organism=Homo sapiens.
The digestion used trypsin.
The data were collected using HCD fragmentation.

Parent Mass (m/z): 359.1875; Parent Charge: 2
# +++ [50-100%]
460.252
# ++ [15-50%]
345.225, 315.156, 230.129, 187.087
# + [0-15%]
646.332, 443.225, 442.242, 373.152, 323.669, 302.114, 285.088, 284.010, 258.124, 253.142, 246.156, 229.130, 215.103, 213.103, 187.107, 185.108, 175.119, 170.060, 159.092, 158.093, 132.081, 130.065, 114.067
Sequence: AWDVAR (99%)
Modifications: none; Calculated mass: 716.3606 Da; Explained intensity: 77%; Bond coverage: 5 of 5; Species: Homo sapiens; Observed mass: 716.360 Da; Stretches of unproven order: none
Identified fragments:
175.119,y1 +R
246.156,y2 +A
345.225,y3 +V
460.252,y4 +D
646.332,y5 +W
323.669,y5++
258.124,b2 +AW
373.152,b3 +D
158.093,y1-NH3
229.130,y2-NH3
442.242,y4-H2O
443.225,y4-NH3
315.156,y5-NH3++
230.129,a2
187.107,internal-DV-CO
215.103,internal-DV
302.114,internal-WD
159.092,immonium W